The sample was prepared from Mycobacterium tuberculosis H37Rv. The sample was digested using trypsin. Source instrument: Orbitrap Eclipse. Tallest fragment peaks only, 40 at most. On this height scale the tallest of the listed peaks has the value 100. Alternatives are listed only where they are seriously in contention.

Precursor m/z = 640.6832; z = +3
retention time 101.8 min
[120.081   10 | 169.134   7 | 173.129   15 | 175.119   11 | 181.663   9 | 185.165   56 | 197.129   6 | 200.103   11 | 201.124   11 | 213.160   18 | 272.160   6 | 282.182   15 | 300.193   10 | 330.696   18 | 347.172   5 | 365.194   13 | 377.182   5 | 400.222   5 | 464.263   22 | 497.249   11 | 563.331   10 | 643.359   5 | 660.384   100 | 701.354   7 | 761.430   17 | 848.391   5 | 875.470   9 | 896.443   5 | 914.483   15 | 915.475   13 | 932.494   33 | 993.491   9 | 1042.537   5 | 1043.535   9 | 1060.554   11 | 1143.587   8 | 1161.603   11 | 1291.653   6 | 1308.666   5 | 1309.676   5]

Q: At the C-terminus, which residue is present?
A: Arginine (R).

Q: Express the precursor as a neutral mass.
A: Computed: 1919.028 Da. Method: (m/z − 1.00728) × 3.

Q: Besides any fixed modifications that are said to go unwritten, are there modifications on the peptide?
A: Yes, the peptide carries oxidation to kynurenine on W16.

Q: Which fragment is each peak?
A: 120.081 F immonium, 169.134 internal-PV-CO, 173.129 internal-IS-CO, 175.119 y1+, 185.165 a2+, 197.129 internal-PV, 200.103 internal-AQ, 201.124 internal-IS, 213.160 b2+, 272.160 internal-SIA, 282.182 b3-H2O+, 300.193 b3+, 330.696 y5++, 347.172 internal-AQF, 365.194 y2+, 377.182 internal-QFT, 400.222 internal-SIAQ, 464.263 y3+, 563.331 y4+, 643.359 y5-NH3+, 660.384 y5+, 761.430 y6+, 875.470 y7+, 914.483 y8-H2O+, 915.475 y8-NH3+, 932.494 y8+, 1042.537 y9-H2O+, 1043.535 y9-NH3+, 1060.554 y9+, 1143.587 y10-H2O+, 1161.603 y10+, 1291.653 y11-NH3+, 1308.666 y11+, 1309.676 y11+ 13C

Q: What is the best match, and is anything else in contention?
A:
1) VISIAQFTQGNTPVVW(+3.99)R (90%)

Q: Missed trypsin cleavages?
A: There are none.

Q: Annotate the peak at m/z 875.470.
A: m/z 875.470 = y7+; the last 7 residues (NTPVVWR), charge 1+.

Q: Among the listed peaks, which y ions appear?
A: y1, y2, y3, y4, y5, y6, y7, y8, y9, y10 and y11.